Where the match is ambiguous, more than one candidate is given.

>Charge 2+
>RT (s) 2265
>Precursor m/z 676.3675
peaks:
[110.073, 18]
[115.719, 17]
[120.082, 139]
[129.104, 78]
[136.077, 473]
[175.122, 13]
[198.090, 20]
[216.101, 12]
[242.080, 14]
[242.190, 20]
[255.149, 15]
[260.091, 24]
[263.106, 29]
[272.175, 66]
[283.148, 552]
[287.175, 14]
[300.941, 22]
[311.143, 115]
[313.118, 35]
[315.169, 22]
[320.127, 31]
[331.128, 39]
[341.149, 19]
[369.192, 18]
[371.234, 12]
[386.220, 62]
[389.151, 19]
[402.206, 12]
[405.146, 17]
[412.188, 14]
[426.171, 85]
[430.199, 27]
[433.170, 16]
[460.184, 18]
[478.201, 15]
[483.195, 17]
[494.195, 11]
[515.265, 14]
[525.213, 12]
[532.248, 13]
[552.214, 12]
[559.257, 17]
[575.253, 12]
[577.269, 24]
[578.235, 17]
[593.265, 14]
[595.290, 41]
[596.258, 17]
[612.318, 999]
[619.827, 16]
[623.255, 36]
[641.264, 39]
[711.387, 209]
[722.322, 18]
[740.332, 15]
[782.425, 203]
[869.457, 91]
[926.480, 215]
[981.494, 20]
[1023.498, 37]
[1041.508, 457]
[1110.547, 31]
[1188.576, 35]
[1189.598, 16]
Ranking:
1. LKESGLGDEIYK [45%]
2. LKESGIGDEIYK [45%]
Mass alone cannot separate the I and L versions.
Annotated peaks, assuming the first:
* 136.077 = Imm-Y
* 129.104 = y1-H2O
* 1110.547 = y10
* 981.494 = y9
* 242.190 = b2
* 619.827 = y11++
* 371.234 = b3
Likely co-fragmented peptide: YFDGSAVPENPR [z=2] - y1 175.122, y2 272.175, b2 311.143, y3 386.220, b3 426.171, b4 483.195, y4 515.265, y5 612.318, b6 641.264, y6 711.387, b7 740.332, y7 782.425, y8 869.457, y9 926.480, y10 1041.508, y11 1188.576

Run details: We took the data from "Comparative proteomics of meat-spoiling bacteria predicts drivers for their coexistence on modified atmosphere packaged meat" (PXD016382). Conditions of this sample: material: bacterial cells; medium: meat simulation medium; time: exponential growth phase. Protein digestion was performed with trypsin. The peptide ions were fragmented by HCD; the mass spectrometer was Q Exactive HF-X.